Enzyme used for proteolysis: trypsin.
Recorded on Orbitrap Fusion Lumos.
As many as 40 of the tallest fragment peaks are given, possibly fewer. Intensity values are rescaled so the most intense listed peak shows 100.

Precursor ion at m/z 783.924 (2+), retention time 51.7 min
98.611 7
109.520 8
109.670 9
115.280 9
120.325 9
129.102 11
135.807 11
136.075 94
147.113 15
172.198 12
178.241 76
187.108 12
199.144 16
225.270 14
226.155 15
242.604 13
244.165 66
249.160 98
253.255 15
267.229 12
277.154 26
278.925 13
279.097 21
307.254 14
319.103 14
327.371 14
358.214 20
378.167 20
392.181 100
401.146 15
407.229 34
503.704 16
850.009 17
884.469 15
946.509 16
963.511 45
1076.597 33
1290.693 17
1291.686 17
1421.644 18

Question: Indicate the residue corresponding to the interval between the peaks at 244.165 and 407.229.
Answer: The two peaks differ by 163.064; this matches tyrosine (Y), residue mass 163.063.

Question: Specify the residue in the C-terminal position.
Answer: Residue: lysine (K).

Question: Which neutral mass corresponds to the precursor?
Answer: 1565.833 Da, found by subtracting 1.00728 from the m/z and multiplying the difference by 2.

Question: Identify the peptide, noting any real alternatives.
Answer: IYDVLNTLDLYPK (99%)

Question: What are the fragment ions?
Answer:
| m/z | ion |
|---|---|
| 129.102 | y1-H2O+ |
| 136.075 | Y immonium |
| 147.113 | y1+ |
| 226.155 | y2-H2O+ |
| 244.165 | y2+ |
| 249.160 | a2+ |
| 277.154 | b2+ |
| 279.097 | internal YD |
| 378.167 | internal YDV |
| 392.181 | b3+ |
| 407.229 | y3+ |
| 963.511 | y8+ |
| 1076.597 | y9+ |
| 1290.693 | y11+ |
| 1291.686 | y11+ M+1 |

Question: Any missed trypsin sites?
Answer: Zero missed sites.

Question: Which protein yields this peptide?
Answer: Histidine--tRNA ligase (hisS, A0A0S3UHC6), residues 346 to 358.